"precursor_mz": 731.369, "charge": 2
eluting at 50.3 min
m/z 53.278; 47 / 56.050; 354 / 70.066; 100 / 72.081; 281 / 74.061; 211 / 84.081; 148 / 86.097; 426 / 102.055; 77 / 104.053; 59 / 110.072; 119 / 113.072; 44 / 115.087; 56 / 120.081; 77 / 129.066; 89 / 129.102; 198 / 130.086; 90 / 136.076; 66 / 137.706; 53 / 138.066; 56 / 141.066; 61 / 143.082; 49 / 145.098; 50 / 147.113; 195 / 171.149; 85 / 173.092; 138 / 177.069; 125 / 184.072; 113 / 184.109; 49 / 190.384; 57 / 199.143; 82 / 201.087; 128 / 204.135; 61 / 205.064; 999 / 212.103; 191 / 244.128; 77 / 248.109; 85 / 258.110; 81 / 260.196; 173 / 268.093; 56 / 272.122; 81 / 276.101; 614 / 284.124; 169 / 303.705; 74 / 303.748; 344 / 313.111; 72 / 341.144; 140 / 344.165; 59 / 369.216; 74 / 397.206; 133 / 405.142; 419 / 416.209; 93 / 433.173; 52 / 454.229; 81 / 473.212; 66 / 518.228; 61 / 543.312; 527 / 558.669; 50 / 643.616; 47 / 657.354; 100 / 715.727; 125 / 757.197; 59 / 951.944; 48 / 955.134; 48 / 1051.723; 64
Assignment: M[Oxidation]GAELSSLNPGEIK
Posterior probability: 0.99
Other contenders: n/a
Bonds covered: 8 of 13 | Protein's organism: Fructobacillus tropaeoli | Order not fixed by the main ion series: M1-G2, S6-L8, P10-E12
Assigned peaks: 147.113 y1, 260.196 y2, 543.312 y5, 657.354 y6, 205.064 b2, 276.101 b3, 405.142 b4, 518.228 b5, 129.102 y1-H2O, 130.086 y1-NH3, 141.066 b2-CH4SO, 212.103 b3-CH4SO, 341.144 b4-CH4SO, 454.229 b5-CH4SO, 177.069 a2, 248.109 a3, 129.066 internal GA, 173.092 internal AE-CO, 201.087 internal AE, 258.110 internal GAE, 284.124 internal PGE, 397.206 internal PGEI, 70.066 imm. P, 84.081 imm. K-NH3, 86.097 imm. L/I, 102.055 imm. E, 104.053 imm. M

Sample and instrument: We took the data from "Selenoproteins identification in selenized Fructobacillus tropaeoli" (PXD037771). Taxonomy: Fructobacillus tropaeoli. Sample conditions: strain: CRL 2034; material: cell-free extract; medium: MRSf; time: 24 h growth; extract: size-exclusion chromatography selenium peak fraction, trypsin digest. The protease here was trypsin. The spectra come from Q Exactive HF, and fragmentation was by HCD.